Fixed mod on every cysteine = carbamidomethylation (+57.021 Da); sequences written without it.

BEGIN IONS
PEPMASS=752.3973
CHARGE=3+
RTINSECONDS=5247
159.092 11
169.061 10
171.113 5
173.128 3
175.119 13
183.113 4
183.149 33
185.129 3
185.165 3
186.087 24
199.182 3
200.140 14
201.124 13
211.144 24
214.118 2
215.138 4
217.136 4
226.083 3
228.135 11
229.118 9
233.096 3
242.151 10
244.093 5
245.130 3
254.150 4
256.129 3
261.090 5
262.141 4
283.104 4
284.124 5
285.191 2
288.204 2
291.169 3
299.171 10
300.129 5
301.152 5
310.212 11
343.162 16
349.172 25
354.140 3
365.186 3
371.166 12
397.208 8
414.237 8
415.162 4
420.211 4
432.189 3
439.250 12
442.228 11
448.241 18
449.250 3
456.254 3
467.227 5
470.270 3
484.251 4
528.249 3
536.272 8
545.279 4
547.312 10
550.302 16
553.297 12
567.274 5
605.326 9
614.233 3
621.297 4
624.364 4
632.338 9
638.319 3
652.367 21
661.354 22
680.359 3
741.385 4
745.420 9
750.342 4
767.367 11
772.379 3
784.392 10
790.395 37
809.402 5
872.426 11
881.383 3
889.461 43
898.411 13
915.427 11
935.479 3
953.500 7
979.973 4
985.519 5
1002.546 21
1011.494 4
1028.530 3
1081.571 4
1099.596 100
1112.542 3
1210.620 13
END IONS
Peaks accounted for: 262.14 y(2); 349.17 y(3); 448.24 y(4); 547.31 y(5); 661.35 y(6); 790.40 y(7); 889.46 y(8); 1002.55 y(9); 1099.60 y(10); 550.30 y(10)^2; 186.09 b(2); 300.13 b(3); 371.17 b(4); 484.25 b(5); 784.39 b(7); 915.43 b(8); 1028.53 b(9); 772.38 y(7)-18; 872.43 y(8)-17; 985.52 y(9)-17; 1210.62 y(11)-17; 605.33 y(11)-18^2; 169.06 b(2)-17; 283.10 b(3)-17; 354.14 b(4)-17; 467.23 b(5)-17; 638.32 b(6)-17; 767.37 b(7)-17; 898.41 b(8)-17; 1011.49 b(9)-17; 456.25 a(5); 183.15 int. PL-28; 185.13 int. AL; 201.12 int. VE-28; 211.14 int. PL; 214.12 int. NV; 217.14 int. ML-28; 226.08 int. EN-18; 229.12 int. VE; 233.10 int. EM-28; 242.15 int. LQ; 244.09 int. EN; 245.13 int. ML; 261.09 int. EM; 285.19 int. LK(carb); 299.17 int. NAL; 301.15 int. K(carb)E; 310.21 int. PLV; 343.16 int. VEN; 414.24 int. LK(carb)E; 432.19 int. K(carb)EM; 442.23 int. VENV; 470.27 int. NALK(carb); 553.30 int. PLVEN; 652.37 int. PLVENV
First choice: GQNALK(carb)EMLQPLVENVVSDK
Chance of being right: 90%
Lower-ranked matches: n/a
Modifications: carbamylation on K6
Formula: C96H163N27O33S
Precursor error: +3.3 ppm
Matched intensity: 76%
Measured neutral mass: 2254.170 Da
Residues whose order the peaks leave open: G1-Q2, K6-E7, D19-K20

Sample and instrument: Organism: Dreissena polymorpha. Enzyme: trypsin. The spectra were recorded on Q Exactive.